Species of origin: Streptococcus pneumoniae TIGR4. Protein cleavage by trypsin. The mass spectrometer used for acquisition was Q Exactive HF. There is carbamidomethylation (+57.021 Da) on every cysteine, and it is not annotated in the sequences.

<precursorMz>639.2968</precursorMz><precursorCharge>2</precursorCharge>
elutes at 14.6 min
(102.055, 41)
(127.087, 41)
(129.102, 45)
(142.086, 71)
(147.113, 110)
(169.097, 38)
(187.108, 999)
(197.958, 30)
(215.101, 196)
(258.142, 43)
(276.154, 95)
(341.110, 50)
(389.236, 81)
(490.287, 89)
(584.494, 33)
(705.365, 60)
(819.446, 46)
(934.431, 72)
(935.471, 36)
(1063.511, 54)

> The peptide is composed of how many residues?
11 residues in total.

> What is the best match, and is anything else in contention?
DVEDNSQTIEK - almost certain

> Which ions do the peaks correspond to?
  147.113 y1+
  276.154 y2+
  389.236 y3+
  490.287 y4+
  705.365 y6+
  934.431 y8+
  1063.511 y9+
  215.101 b2+
  129.102 y1-H2O+
  258.142 y2-H2O+
  187.108 a2+
  102.055 immonium E

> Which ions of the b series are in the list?
b2.

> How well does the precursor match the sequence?
Calculated m/z: 639.2964; error: +0.6 ppm.